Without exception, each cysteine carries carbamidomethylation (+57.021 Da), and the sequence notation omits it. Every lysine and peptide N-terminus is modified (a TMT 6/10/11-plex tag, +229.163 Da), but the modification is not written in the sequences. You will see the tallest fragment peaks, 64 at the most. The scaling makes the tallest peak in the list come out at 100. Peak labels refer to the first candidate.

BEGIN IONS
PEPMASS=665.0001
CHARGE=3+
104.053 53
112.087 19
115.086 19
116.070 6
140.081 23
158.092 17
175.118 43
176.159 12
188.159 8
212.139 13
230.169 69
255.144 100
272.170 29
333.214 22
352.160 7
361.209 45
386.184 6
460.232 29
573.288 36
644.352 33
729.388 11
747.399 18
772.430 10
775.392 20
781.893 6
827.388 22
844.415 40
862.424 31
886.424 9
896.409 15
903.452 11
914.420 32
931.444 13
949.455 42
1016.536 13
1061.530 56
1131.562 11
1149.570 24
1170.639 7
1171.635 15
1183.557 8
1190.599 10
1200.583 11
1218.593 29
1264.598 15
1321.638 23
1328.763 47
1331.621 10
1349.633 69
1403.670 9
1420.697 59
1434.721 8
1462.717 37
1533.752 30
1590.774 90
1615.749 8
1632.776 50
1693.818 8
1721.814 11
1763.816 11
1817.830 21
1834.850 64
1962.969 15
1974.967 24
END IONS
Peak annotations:
  175.118 y1
  272.170 y2
  460.232 y4
  644.352 y6
  775.392 y7
  862.424 y8
  949.455 y9
  1149.570 y11
  1264.598 y12
  1420.697 y13
  1632.776 y15
  361.209 b1
  573.288 b3
  729.388 b4
  844.415 b5
  931.444 b6
  1131.562 b8
  1218.593 b9
  1349.633 b10
  1462.717 b11
  1533.752 b12
  1590.774 b13
  1721.814 b14
  158.092 y1-NH3
  255.144 y2-NH3
  386.184 y3-NH3
  1403.670 y13-NH3
  1615.749 y15-NH3
  827.388 b5-NH3
  914.420 b6-NH3
  1200.583 b9-H2O
  1331.621 b10-H2O
  333.214 a1
  903.452 a6
  1190.599 a9
  1321.638 a10
  1434.721 a11
  1693.818 a14
  104.053 M immonium
  112.087 R-NH3 immonium
  230.169 tag ion
Match: MPDRDSLSSMIAGMPR - 99%
Chemical formula: C79[13C]4H142N23[15N]O26S3; Mass error: -0.5 ppm; Protein: VWFA domain-containing protein (NEMVEDRAFT_v1g207953, A7S7E3); Species: Nematostella vectensis; Measured neutral mass: 1991.978 Da

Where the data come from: Origin (species): Nematostella vectensis. Recorded for this sample: material: decellularized mesoglea (extracellular matrix). Peptides were generated by digestion with trypsin. Mass spectrometer: Q Exactive.